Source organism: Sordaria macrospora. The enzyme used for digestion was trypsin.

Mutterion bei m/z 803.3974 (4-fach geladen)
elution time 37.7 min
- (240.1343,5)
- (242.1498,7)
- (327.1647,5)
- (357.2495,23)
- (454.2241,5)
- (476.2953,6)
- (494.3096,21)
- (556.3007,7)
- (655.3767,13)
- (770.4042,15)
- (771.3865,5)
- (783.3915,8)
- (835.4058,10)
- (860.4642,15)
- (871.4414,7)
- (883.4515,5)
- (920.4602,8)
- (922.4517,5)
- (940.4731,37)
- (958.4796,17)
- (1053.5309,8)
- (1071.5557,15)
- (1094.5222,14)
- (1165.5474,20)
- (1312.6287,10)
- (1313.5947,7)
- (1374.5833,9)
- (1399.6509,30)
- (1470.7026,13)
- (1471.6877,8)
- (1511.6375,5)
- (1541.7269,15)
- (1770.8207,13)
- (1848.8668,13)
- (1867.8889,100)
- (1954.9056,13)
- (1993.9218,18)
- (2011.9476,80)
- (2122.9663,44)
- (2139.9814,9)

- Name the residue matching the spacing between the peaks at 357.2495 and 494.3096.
  gap=137.0601; residue=histidine (H); residue mass=137.0589

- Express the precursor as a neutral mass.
  3209.560 Da, from (m/z − 1.00728) × 4.

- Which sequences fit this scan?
  TSKPAAVDTSLQGSPTGAAASFASSHSSDHPLK
Posterior probability: 0.99
Other possibilities: none in contention

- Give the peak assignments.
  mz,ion
240.1343,PAA internal
242.1498,LQ internal
327.1647,PTGA internal
357.2495,y3
454.2241,PAAVD internal
476.2953,y4-H2O
494.3096,y4
556.3007,b6
655.3767,b7
770.4042,b8
771.3865,b16^2
783.3915,y7
835.4058,y17^2
871.4414,b9
920.4602,y8
940.4731,b10-H2O
958.4796,b10
1071.5557,b11
1094.5222,y10
1165.5474,y11
1312.6287,y12
1399.6509,y13
1470.7026,y14
1541.7269,y15
1770.8207,y18
1867.8889,y19
1954.9056,y20
1993.9218,y21-H2O
2011.9476,y21
2122.9663,y22-NH3
2139.9814,y22

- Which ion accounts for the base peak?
  That peak, m/z 1867.8889, is y19: the last 19 residues (PTGAAASFASSHSSDHPLK), charge 1+.

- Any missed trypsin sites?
  No, none.

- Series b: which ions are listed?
  b6, b7, b8, b9, b10, b11 and b16.

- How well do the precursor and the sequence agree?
  theoretical_mz=803.3970; error=+0.5 ppm.